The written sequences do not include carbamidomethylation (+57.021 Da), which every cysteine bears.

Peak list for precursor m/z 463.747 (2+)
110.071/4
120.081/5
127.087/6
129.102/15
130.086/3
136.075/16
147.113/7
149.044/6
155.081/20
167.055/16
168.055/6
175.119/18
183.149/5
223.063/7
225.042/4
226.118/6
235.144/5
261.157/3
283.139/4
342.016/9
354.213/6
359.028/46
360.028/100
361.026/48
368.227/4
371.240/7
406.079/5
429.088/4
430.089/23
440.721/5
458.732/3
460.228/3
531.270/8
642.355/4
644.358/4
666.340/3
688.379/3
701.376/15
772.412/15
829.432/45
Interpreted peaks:
- 829.432: y8
- 155.081: b2
- 175.119: y1
- 772.412: y7
- 701.376: y6
- 531.270: y4
- 371.240: y3
- 354.213: y3-NH3
- 127.087: a2
- 226.118: b3
- 283.139: b4
- 644.358: y5
Best match: PGAGLCPVR, high, 99%
Elemental formula: C39H67N13O11S
Share of listed intensity explained: 30%
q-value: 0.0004
Order taken from the database: P7-V8

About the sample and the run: The proteins were cleaved with trypsin. The spectra come from Q Exactive, and fragmentation was by HCD.